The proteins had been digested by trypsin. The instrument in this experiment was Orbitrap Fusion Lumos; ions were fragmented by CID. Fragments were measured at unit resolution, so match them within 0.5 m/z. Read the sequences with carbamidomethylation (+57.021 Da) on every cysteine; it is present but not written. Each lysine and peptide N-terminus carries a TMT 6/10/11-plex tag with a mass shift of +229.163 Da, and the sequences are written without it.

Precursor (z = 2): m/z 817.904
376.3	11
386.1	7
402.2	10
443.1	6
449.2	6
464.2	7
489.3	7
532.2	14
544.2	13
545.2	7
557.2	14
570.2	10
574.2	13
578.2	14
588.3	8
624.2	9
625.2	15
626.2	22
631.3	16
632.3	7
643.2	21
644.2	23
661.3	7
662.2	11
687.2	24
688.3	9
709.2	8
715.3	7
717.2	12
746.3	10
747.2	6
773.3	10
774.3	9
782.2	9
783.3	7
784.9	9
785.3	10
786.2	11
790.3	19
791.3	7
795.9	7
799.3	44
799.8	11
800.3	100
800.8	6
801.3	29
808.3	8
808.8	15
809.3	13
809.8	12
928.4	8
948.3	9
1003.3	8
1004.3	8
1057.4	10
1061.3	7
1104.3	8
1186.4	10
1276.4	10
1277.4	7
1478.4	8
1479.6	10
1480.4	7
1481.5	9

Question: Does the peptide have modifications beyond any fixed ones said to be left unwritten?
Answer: Modifications to report: none.

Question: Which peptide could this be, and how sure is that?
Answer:
1. ESQLLQEENCR: secure

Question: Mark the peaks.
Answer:
449.2 → y3
557.2 → b3-17
574.2 → b3
578.2 → y4
687.2 → b4
688.3 → b4 M+1
782.2 → b5-18
800.3 → b5
808.8 → p-18^2
928.4 → b6
948.3 → y7
1057.4 → b7
1061.3 → y8
1186.4 → b8
1276.4 → y10
1277.4 → y10 M+1

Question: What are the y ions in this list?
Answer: y3, y4, y7, y8 and y10.